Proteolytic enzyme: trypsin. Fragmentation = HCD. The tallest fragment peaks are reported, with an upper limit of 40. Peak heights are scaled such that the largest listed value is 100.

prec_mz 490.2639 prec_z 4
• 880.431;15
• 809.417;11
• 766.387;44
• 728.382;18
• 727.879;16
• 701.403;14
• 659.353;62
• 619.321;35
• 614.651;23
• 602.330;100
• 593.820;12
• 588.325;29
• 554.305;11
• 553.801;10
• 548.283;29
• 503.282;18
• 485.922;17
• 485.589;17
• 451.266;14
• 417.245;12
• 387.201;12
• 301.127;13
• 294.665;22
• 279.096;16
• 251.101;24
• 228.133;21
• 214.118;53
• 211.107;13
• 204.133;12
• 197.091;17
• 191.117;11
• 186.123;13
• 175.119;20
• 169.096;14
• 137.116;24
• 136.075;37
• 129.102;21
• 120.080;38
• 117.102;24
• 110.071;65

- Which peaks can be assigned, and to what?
  175.12 is y1 +R; 503.28 is y9++; 553.80 is y10++ +T; 602.33 is y11++ +P; 659.35 is y12++ +N; 727.88 is y13++ +H; 485.59 is y13+++; 809.42 is y14++ +Y; 228.13 is b2 +VQ; 593.82 is y11-NH3++; 211.11 is b2-NH3; 301.13 is internal YH; 110.07 is imm H; 120.08 is imm F; 136.08 is imm Y; 485.92 is y13+++ M+1; 554.31 is y10++ M+1; 728.38 is y13++ M+1

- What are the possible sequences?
  - VQIYHNPTANSFRVVGR, probability 0.99

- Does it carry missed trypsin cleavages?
  1, C-terminal to R13.

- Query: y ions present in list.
  y1, y9, y10, y11, y12, y13 and y14.

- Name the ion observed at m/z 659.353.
  The peak at m/z 659.353 belongs to y12++, i.e. the last 12 residues (NPTANSFRVVGR), charge 2+.